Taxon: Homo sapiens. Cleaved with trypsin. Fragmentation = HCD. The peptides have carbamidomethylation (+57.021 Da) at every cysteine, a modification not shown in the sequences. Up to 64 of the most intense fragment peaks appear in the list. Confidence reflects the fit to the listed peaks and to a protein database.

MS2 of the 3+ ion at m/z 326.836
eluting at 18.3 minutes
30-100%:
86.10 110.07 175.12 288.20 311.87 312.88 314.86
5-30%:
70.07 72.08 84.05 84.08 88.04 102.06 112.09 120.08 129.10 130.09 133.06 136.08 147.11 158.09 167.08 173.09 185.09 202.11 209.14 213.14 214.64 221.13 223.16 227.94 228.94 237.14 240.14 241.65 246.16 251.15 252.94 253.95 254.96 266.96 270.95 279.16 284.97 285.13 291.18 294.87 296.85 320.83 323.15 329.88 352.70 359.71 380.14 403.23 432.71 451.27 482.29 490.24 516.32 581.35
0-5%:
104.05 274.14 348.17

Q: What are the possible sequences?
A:
  EMHVGHLR | 99%

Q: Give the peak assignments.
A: 72.08 -> Imm-V | 84.05 -> Imm-E-H2O | 86.10 -> Imm-L/I | 102.06 -> a1 | 104.05 -> Imm-M | 110.07 -> Imm-H | 112.09 -> Imm-R-NH3 | 158.09 -> y1-NH3 | 175.12 -> y1 | 209.14 -> int(HV-CO) | 213.14 -> y3²⁺ | 223.16 -> int(HL-CO) | 237.14 -> int(HV) | 240.14 -> y6³⁺ | 241.65 -> y4²⁺ | 251.15 -> int(HL) | 288.20 -> y2 | 291.18 -> y5²⁺ | 320.83 -> prec-H2O³⁺ | 359.71 -> y6²⁺ | 380.14 -> b3-H2O | 482.29 -> y4 | 581.35 -> y5